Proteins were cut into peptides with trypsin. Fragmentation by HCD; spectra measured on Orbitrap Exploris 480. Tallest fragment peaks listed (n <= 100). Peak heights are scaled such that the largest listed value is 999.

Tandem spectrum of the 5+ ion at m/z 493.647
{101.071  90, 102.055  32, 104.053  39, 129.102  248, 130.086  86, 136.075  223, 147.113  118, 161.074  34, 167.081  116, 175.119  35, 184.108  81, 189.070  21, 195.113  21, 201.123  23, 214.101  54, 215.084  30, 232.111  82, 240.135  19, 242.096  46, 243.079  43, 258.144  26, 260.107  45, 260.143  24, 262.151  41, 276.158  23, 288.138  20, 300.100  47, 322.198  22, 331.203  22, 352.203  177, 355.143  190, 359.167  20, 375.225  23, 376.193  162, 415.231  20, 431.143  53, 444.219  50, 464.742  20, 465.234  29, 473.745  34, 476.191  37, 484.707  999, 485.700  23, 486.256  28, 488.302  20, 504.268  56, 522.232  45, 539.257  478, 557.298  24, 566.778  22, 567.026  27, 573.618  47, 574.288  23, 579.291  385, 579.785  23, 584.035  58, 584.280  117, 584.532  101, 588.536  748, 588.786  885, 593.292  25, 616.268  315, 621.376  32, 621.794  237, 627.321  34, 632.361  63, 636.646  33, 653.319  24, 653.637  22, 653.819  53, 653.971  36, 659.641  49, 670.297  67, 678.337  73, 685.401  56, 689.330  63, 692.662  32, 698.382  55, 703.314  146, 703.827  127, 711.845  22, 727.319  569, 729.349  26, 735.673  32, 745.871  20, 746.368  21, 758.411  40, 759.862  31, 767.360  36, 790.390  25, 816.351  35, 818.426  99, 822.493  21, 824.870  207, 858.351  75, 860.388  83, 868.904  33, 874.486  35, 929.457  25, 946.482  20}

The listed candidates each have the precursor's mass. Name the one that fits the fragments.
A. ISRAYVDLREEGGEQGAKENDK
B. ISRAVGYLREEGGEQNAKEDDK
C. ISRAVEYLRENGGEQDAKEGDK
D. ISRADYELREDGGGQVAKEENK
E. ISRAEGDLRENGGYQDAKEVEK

Candidate E. The number of matched b and y ions is 3 for A, 2 for B, 2 for C, 2 for D and 16 for E.

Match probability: 0.99
Matched peaks:
  101.071 imm Q
  102.055 imm E
  129.102 y1-H2O
  130.086 y1-NH3
  136.075 imm Y
  147.113 y1
  201.123 b2
  258.144 y2-H2O
  276.158 y2
  352.203 y6++
  375.225 y3
  464.742 y8-H2O++
  465.234 y8-NH3++
  473.745 y8++
  486.256 y4-H2O
  504.268 y4
  557.298 b5
  579.291 y15+++
  632.361 y5
  636.646 y17+++
  678.337 b13++
  729.349 b7
  759.862 b14++
  818.426 y7
  929.457 y8-NH3
  946.482 y8
Apparently also in the isolation window: QMGMYNSR, charge 2, m/z 493.71; its peaks: y1 175.119, b2 260.107, y2 262.151, y3 376.193, y4 539.257, y5 670.297, y6 727.319